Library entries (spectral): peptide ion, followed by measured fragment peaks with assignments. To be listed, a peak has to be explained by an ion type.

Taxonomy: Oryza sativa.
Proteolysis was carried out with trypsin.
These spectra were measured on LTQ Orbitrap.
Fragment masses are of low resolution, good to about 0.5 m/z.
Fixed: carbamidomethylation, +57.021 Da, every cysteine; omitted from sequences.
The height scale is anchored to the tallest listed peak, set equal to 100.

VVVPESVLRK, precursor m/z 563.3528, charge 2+
927.63 : 7 (y8)
829.63 : 43 (y7 13C)
828.61 : 68 (y7)
602.61 : 10 (y5)
464.53 : 93 (y8++)
414.99 : 100 (y7++)
298.14 : 7 (b3)
198.99 : 9 (b2)
How sure: 99%

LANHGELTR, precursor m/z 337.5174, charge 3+
575.38 : 7 (y5)
449.44 : 100 (y8++)
440.67 : 16 (y8-NH3++ or y8-H2O++)
413.93 : 84 (y7++)
389.29 : 5 (y3)
356.78 : 4 (y6++)
276.19 : 3 (y2)
185.04 : 6 (b2)
How sure: 99%